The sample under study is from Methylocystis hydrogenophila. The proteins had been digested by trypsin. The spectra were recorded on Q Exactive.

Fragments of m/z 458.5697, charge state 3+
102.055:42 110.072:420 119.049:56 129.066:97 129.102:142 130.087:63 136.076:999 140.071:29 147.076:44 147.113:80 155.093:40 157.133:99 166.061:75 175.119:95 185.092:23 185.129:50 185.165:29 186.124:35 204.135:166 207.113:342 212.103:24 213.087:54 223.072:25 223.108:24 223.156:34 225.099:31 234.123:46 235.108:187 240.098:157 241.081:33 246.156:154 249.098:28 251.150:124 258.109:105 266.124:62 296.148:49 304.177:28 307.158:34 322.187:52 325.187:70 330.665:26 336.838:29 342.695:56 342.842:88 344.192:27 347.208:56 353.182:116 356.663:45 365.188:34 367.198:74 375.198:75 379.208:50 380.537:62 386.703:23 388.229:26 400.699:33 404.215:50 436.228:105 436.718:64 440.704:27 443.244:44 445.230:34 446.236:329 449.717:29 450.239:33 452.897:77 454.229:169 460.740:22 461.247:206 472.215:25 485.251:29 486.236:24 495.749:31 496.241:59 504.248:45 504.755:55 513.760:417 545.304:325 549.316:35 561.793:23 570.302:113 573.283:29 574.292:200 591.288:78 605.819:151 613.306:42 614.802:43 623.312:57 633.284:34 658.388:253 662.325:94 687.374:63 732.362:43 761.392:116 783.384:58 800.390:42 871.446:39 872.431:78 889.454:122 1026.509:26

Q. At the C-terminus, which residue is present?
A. Residue: lysine (K).

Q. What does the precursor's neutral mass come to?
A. Evaluating 3 × (m/z − 1.00728) gives 1372.687 Da.

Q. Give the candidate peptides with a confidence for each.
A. YAIHQVAHSYGK
Est. probability: 99%
Runners-up: none in contention

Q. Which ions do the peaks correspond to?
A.
ion	m/z
imm. H	110.072
y1-H2O	129.102
y1-NH3	130.087
imm. Y	136.076
y1	147.113
int AI-CO	157.133
int AI	185.129
y2-H2O	186.124
y2	204.135
a2	207.113
int IH-CO	223.156
int HS	225.099
b4-H2O++	234.123
b2	235.108
int IH	251.150
int HQ	266.124
y5++	296.148
b5++	307.158
int AIH	322.187
y9+++	342.842
y3	367.198
int IHQ	379.208
y10+++	380.537
y11+++	404.215
y8-H2O++	436.228
y8-NH3++	436.718
y8++	445.230
parent-NH3+++	452.897
y4	454.229
b8++	460.740
b4	485.251
y9-H2O++	504.755
y9++	513.760
y10-NH3++	561.793
y10++	570.302
y5-H2O	573.283
y5	591.288
y11++	605.819
b5	613.306
y6	662.325
y7	761.392
y8-H2O	871.446
y8-NH3	872.431
y8	889.454
y9	1026.509